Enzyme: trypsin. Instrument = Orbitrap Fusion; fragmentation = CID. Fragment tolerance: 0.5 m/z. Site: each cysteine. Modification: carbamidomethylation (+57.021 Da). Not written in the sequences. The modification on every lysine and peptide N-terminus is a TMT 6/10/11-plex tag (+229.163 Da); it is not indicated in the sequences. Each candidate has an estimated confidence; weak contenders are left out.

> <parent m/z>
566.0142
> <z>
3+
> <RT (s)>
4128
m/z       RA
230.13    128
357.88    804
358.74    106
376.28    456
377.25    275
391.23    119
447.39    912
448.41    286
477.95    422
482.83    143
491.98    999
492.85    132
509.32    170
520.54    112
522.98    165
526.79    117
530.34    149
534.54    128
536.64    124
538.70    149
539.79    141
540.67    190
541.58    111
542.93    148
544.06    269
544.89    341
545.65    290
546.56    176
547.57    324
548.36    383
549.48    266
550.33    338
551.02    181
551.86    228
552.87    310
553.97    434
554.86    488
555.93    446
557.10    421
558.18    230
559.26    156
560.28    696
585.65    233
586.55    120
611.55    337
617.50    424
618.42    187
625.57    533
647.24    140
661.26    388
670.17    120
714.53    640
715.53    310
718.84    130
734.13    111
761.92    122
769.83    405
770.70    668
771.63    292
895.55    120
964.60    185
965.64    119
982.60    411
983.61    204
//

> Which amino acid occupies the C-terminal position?
K, lysine.

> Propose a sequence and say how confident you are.
1. RAGAPVGGSPGLAK - confident, 99%

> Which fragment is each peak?
376.28  y1 +K
447.39  y2 +A
617.50  y4 +GL
714.53  y5 +P
357.88  y5++
391.23  b6++
895.55  b8 +GG
982.60  b9 +S
491.98  b9++
540.67  b10++ +P
625.57  b12++ +GL
661.26  b13++ +A
964.60  b9-H2O
482.83  b9-H2O++
618.42  y4 isotope
715.53  y5 isotope
965.64  b9-H2O isotope
983.61  b9 isotope

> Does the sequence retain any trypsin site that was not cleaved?
1 in total, after R1.